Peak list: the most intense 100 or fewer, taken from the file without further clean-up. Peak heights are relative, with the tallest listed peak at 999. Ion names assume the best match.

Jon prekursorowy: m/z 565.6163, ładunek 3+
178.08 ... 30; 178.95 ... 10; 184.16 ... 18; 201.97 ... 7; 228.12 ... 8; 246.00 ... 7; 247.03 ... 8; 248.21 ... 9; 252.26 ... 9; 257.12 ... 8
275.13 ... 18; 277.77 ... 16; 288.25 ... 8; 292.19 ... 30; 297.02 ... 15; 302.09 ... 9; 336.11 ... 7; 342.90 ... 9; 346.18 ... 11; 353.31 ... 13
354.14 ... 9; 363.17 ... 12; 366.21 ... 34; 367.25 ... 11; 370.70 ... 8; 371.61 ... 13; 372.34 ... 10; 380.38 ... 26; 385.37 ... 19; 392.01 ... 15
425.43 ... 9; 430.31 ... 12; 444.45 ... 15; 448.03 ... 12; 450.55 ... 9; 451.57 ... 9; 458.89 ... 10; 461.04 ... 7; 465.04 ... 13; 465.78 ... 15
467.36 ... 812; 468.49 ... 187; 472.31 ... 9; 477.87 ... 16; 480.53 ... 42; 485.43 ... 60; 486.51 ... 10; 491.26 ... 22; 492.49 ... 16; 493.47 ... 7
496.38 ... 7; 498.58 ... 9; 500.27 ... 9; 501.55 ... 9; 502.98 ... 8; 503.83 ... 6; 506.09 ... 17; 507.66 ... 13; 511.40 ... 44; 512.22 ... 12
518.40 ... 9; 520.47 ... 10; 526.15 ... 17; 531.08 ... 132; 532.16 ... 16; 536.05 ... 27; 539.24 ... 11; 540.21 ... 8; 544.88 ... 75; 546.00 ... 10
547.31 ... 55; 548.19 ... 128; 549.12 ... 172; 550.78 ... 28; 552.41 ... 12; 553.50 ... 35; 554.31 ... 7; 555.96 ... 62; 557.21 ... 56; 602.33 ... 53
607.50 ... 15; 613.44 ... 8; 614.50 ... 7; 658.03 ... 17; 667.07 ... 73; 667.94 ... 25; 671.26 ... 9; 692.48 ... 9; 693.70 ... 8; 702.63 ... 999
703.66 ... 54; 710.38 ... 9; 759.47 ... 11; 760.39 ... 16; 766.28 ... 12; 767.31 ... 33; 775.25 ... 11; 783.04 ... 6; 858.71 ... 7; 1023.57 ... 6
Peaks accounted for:
380.38  y7^2+
480.53  y9^2+ +AE
544.88  y10^2+ +E
602.33  y11^2+ +D
702.63  y13^2+ +AE
292.19  b2 +YK
Peptide: YKAEDEAESGRIQAK (99%)
Chemical formula: C71H115N21O27
Theoretical neutral mass: 1693.8271 Da
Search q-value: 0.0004
Protein: Probable heat shock protein ssa2 (ssa2, O59855)
Position in protein: 523-537
Observed mass: 1693.827 Da
Residues whose order the peaks leave open: Y1-K2, A3-E4, A7-E8, S9-K15

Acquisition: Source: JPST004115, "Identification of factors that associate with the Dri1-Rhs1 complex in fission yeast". Species sampled: Schizosaccharomyces pombe. Affinity co-purification of the Dri1-Rhs1 complex versus mock purification; LC-MS/MS on an LTQ Orbitrap. Conditions of this sample: treatment: mock pull-down. Proteins were proteolysed with trypsin. The instrument was LTQ Orbitrap. Fragment m/z values are accurate only to about 0.5.